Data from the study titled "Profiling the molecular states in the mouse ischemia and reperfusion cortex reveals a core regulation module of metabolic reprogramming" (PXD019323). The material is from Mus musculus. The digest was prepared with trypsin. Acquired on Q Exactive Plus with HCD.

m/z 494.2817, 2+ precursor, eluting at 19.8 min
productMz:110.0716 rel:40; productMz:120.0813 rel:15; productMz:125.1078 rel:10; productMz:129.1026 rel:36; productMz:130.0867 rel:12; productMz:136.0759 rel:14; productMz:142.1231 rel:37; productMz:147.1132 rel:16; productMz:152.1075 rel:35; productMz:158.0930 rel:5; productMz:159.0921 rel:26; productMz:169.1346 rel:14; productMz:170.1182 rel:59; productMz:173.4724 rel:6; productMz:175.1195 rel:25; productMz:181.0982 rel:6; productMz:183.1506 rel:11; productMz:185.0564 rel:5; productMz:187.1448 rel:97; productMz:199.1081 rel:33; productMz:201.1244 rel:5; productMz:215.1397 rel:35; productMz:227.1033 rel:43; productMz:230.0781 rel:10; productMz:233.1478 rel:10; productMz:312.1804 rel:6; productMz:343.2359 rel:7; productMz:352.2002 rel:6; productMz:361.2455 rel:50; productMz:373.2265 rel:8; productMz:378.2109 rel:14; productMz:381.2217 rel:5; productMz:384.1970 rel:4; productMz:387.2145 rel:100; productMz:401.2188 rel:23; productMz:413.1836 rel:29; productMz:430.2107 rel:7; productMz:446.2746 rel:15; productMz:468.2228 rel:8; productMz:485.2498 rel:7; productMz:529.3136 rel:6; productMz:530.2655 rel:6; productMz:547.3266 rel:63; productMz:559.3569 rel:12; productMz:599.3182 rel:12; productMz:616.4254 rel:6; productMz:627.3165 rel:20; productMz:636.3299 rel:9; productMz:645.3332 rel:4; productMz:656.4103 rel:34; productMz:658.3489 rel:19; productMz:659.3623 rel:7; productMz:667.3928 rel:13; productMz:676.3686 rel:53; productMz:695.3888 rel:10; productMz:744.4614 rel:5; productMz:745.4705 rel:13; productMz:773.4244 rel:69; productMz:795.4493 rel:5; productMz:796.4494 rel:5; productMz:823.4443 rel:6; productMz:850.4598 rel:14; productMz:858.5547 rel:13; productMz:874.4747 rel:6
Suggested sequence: LTPEWK(hib)K 0.90
Modifications: hydroxyisobutyrylation on K6 | Molecular formula: C47H74N10O13 | Bonds covered: 6 of 6 | Order not shown by the fragments: none
Peaks accounted for: 129.1026 y1-H2O, 130.0867 y1-NH3, 147.1132 y1, 159.0921 immonium W, 181.0982 int. TP-H2O, 187.1448 a2, 199.1081 int. TP, 215.1397 b2, 227.1033 int. PE, 343.2359 y2-H2O, 361.2455 y2, 373.2265 int. WK(hib)-CO, 378.2109 y5-H2O++, 387.2145 y5++, 401.2188 int. WK(hib), 413.1836 int. PEW, 529.3136 y3-H2O, 530.2655 int. EWK(hib), 547.3266 y3, 599.3182 a5, 627.3165 b5, 676.3686 y4, 773.4244 y5, 823.4443 b6-H2O, 874.4747 y6